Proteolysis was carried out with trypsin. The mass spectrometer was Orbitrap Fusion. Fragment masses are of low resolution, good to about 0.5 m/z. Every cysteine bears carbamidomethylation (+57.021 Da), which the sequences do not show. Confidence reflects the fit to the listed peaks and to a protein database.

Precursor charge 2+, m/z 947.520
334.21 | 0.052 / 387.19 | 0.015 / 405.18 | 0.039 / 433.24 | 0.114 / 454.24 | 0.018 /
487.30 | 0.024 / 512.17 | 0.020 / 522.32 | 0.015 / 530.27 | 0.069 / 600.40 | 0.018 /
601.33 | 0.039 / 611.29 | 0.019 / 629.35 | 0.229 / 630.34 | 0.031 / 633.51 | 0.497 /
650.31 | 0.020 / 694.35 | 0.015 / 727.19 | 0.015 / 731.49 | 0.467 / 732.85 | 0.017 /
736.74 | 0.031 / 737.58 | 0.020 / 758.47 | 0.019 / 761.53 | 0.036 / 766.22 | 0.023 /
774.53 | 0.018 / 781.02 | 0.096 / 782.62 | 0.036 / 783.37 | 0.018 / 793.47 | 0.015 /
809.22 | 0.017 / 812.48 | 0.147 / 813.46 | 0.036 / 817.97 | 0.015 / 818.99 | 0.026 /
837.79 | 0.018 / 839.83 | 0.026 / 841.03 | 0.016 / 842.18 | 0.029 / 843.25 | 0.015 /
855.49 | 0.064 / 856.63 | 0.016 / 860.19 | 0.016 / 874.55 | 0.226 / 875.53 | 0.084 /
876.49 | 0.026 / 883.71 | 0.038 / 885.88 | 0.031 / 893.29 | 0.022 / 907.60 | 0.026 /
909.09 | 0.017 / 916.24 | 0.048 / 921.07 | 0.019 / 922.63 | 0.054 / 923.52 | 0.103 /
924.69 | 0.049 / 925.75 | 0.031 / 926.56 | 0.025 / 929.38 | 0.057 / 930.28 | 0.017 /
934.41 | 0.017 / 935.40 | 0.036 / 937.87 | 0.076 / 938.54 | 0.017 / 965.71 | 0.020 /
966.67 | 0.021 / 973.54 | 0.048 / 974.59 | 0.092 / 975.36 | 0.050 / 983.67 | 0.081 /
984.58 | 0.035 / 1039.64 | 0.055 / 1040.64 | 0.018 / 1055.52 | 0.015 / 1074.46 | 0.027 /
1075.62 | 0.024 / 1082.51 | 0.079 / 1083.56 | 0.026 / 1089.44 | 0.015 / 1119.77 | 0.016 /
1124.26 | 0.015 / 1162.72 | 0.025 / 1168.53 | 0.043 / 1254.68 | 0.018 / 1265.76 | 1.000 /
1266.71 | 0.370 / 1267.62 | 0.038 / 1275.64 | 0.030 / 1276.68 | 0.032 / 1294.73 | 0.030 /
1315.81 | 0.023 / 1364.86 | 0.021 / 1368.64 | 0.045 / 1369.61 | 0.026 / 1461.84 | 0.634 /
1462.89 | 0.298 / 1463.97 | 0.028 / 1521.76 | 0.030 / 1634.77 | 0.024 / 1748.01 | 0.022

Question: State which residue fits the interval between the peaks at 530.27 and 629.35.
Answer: Peak-to-peak difference 99.08; matches valine (V), residue mass 99.07.

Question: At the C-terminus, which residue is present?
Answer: It is lysine (K).

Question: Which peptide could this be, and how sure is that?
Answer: FGEVPVPEVQPDQVLIK
Match probability: 99%

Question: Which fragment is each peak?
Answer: y5 = 600.40, y7 = 812.48, y9 = 1039.64, y11 = 1265.76, y11^2 = 633.51, y12 = 1364.86, y13 = 1461.84, y13^2 = 731.49, y14^2 = 781.02, b3 = 334.21, b4 = 433.24, b5 = 530.27, b6 = 629.35, b8 = 855.49, b10 = 1082.51, b12 = 1294.73, b14 = 1521.76, b15 = 1634.77, b16 = 1748.01, y8-H2O = 922.63, y8-NH3 = 923.52, b11-NH3 = 1162.72, b12-H2O = 1276.68, a4 = 405.18, a6 = 601.33, b6 13C = 630.34, y7 13C = 813.46, b8 13C = 856.63, y8-NH3 13C = 924.69, y9 13C = 1040.64, b10 13C = 1083.56, y11 13C = 1266.71, y13 13C = 1462.89

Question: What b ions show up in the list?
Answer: b3, b4, b5, b6, b8, b10, b12, b14, b15 and b16.

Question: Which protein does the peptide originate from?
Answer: Enoyl reductase (ER) domain-containing protein (KP509_05G034600, A0A8T2UMV8), residues 106 to 122.

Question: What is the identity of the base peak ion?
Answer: Peak at m/z 1265.76, assigned y11: the last 11 residues (PEVQPDQVLIK), charge 1+.